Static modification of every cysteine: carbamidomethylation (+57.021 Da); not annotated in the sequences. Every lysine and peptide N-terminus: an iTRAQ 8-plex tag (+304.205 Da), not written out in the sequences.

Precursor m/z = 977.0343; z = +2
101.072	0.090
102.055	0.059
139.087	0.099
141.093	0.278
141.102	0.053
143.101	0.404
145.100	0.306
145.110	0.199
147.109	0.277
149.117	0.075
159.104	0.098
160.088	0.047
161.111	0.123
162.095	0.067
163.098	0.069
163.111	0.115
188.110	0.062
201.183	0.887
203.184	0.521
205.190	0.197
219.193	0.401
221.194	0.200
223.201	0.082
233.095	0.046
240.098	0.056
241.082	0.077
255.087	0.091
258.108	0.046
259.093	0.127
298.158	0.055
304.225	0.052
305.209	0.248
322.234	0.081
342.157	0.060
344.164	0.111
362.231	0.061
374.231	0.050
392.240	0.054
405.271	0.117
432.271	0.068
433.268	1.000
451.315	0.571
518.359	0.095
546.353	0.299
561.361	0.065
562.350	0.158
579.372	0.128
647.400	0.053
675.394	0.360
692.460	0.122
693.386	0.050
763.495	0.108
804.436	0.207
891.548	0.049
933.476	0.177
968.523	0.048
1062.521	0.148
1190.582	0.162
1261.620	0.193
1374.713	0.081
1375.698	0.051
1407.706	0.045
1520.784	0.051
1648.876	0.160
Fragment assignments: 451.315 is y1, 579.372 is y2, 692.460 is y3, 763.495 is y4, 891.548 is y5, 1407.706 is y9, 1520.784 is y10, 433.268 is b1, 546.353 is b2, 675.394 is b3, 804.436 is b4, 933.476 is b5, 1062.521 is b6, 1190.582 is b7, 1261.620 is b8, 1374.713 is b9, 561.361 is y2-H2O, 562.350 is y2-NH3, 405.271 is a1, 518.359 is a2, 647.400 is a3, 968.523 is p-NH3(2+), 101.072 is immonium Q, 102.055 is immonium E, 305.209 is cleaved tag
Suggested sequence: QLEEEQ(deam)QALQK - 99%
Modified residues: deamidation on Q6
Calculated mass: 1952.0676 Da
Error: -6.9 ppm
Explained intensity: 44%
Bonds covered: 10 of 10
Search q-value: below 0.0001
Taxon: Homo sapiens
Neutral mass: 1952.054 Da
Order not shown by the fragments: none

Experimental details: The origin of the sample is Homo sapiens. The proteins had been digested by trypsin. Note that the instrument was Q Exactive.